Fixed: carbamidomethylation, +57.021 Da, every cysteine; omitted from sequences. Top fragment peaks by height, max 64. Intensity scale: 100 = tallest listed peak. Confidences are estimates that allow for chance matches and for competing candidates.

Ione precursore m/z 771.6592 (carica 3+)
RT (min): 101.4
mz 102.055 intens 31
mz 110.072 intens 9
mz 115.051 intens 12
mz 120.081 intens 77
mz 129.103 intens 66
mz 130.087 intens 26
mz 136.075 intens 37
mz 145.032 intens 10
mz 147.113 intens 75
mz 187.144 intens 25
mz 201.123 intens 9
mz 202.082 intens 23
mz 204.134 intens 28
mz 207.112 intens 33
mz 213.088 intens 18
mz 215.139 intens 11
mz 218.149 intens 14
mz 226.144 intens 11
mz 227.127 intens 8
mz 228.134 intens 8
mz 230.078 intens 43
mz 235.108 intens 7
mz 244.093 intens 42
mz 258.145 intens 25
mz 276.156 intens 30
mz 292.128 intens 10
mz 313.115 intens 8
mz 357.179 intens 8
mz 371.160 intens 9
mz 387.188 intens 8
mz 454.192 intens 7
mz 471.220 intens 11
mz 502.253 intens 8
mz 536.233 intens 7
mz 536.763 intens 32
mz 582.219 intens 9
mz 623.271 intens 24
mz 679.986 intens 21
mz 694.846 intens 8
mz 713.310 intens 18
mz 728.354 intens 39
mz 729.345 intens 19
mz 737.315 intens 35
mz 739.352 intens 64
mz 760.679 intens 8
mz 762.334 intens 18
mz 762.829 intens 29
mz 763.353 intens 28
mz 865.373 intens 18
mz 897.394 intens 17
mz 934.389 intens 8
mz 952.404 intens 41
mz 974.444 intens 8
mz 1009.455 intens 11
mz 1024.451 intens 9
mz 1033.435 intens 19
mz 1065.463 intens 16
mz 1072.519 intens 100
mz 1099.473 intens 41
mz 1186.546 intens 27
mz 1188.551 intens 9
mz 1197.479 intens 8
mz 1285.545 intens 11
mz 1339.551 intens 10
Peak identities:
147.113,y1 +K
276.156,y2 +E
536.233,y4 +ME
623.271,y5 +S
737.315,y6 +N
865.373,y7 +Q
952.404,y8 +S
1099.473,y9 +F
1285.545,y11 +GE
230.078,b2 +ND
713.310,b7
129.103,y1-H2O
130.087,y1-NH3
258.145,y2-H2O
387.188,y3-H2O
934.389,y8-H2O
1033.435,y20-H2O²⁺
582.219,b6-H2O
1197.479,b13-NH3
202.082,a2
102.055,E immonium
120.081,F immonium
Sequence: NDPDSALGNGSGEFSQNSMEEK
Conf.: near certain
Modified residues: none; Chemical formula: C92H141N27O41S; Calculated mass: 2311.9499 Da; Intensity explained: 44%; Bond coverage: 11 of 21; Source protein: Cordon-bleu protein-like 1 (COBLL1, Q53SF7); Protein's organism: Homo sapiens; Residues the ladder does not order: N1-D2, P3-L7, G8-S11, G12-E13, M19-E20

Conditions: The sample under study is from Homo sapiens. Experimental condition: method: Q Exactive, LC-MS/MS. Peptides were generated by digestion with trypsin. Tandem mass spectra were obtained by HCD.